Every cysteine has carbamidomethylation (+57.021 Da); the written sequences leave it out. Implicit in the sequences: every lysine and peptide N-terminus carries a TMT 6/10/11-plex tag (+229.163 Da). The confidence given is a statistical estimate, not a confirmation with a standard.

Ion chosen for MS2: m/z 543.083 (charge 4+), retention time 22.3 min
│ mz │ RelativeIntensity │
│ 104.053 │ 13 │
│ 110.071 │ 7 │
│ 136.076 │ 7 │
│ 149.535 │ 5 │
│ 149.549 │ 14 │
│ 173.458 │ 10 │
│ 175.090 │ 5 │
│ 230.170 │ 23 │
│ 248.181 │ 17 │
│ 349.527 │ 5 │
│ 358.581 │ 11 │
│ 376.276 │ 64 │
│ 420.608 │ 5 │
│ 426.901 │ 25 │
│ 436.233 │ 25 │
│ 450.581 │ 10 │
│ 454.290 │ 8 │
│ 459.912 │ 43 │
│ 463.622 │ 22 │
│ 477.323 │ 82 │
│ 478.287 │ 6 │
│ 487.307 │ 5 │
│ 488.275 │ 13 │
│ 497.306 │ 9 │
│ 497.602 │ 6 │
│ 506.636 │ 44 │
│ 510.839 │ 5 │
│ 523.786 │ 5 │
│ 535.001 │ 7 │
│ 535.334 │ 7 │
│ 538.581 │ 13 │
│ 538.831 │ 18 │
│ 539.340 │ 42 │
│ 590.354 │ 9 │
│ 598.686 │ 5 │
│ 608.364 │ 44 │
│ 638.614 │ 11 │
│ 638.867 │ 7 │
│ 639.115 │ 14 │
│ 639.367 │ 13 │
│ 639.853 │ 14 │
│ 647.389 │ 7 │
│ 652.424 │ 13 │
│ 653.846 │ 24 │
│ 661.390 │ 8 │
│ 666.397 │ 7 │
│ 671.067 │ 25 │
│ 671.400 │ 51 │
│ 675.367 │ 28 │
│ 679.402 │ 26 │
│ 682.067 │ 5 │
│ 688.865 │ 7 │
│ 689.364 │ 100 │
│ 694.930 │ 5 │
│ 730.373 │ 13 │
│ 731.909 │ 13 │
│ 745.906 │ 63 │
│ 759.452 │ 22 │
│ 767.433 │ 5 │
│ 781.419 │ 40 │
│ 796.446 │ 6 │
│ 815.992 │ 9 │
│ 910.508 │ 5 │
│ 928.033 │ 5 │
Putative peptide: KKEWEELYK
Reliability: 99%
Could also be: none in contention
PTMs: only the fixed ones
Elemental formula: C91[13C]16H169N17[15N]4O25
Calculated mass: 2168.3017 Da
Share of listed intensity explained: 26%
Bonds covered: 6 of 8
Protein: Cilia- and flagella-associated protein 44 (CFAP44, Q96MT7)
Protein's organism: Homo sapiens
Measured neutral mass: 2168.303 Da
Residues whose order the peaks leave open: K1-E3
Explained peaks: y1 376.276 | b6+++ 506.636 | y2 539.340 | whole tag 230.170 | b6++ 759.452 | b5+++ 463.622 | parent-NH3++++ 538.831 | parent-H2O++++ 538.581 | y3 652.424 | b3+++ 358.581 | b7++ 815.992 | imm(Y) 136.076 | b5++ 694.930 | b8+++ 598.686 | y5 910.508 | b4+++ 420.608

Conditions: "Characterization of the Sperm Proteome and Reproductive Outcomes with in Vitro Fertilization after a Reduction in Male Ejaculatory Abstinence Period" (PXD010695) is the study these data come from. In terms of species, the sample is from Homo sapiens. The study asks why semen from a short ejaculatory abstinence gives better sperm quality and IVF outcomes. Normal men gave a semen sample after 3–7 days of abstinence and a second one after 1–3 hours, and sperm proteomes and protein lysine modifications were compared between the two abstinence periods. Conditions of this sample: material: sperm from semen; clinical group: normal. Digestion enzyme: trypsin. These are HCD spectra acquired on Orbitrap Fusion.